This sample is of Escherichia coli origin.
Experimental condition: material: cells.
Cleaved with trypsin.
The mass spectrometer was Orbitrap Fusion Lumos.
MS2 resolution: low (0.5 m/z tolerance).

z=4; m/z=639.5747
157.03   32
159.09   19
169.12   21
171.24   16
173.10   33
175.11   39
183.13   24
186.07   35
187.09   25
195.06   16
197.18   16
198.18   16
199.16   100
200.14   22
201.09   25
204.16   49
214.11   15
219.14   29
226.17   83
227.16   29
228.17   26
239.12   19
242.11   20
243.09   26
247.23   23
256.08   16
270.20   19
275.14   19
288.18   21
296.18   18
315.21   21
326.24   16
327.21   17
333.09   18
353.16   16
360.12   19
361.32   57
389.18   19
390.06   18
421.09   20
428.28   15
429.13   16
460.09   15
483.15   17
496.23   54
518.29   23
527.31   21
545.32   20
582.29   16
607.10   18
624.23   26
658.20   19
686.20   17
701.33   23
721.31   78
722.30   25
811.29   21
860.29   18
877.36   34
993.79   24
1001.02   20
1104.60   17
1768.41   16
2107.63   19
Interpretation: LLTWREETGKTAFETAPQYEGK (prob. 90%)
Modified residues: none
Elemental formula: C115H175N29O37
Monoisotopic mass: 2554.2704 Da
Precursor mass error: -0.3 ppm
Cleavages seen: 6 of 21
Observed mass: 2554.270 Da
Order not fixed by the main ion series: L1-T11, A12-A16, G21-K22
Annotation:
* 204.16 = y2
* 333.09 = y3
* 496.23 = y4
* 624.23 = y5
* 721.31 = y6
* 361.32 = y6(2+)
* 658.20 = b11(2+)
* 186.07 = y2-H2O
* 315.21 = y3-H2O
* 199.16 = a2
* 159.09 = imm. W
* 722.30 = y6+i